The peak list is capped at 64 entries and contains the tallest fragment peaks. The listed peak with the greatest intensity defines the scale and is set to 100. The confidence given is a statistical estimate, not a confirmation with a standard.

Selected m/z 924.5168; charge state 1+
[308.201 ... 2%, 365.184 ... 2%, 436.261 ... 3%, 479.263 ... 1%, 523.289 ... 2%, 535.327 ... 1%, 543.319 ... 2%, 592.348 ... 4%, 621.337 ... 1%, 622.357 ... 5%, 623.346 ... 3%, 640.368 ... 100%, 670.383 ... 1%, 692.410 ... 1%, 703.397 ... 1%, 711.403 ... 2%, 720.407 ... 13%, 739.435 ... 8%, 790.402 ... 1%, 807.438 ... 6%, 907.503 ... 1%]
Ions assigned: y5 = 543.319, y6 +P = 640.368, y7 +V = 739.435, b5 = 479.263, b6 +L = 592.348, b7 +Q = 720.407, b8 +S = 807.438, y6-H2O = 622.357, y6-NH3 = 623.346, b4-NH3 = 365.184, a7 = 692.410, int. PPL = 308.201, int. PPLQ = 436.261, int. PPLQS = 523.289
Best match: GQVPPLQSV, 99%
PTMs: none
Elemental formula: C41H69N11O13
Bond coverage: 7 of 8
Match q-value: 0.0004
Organism: Homo sapiens

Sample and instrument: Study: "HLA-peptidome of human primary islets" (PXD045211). Derived from Homo sapiens. Recorded for this sample: material: pancreatic islets; clinical group: non-diabetic donor; treatment: none (untreated); extract: HLA class I-bound peptides (W6/32 immunoprecipitation). Undigested sample; no protease applied. The instrument used was timsTOF SCP.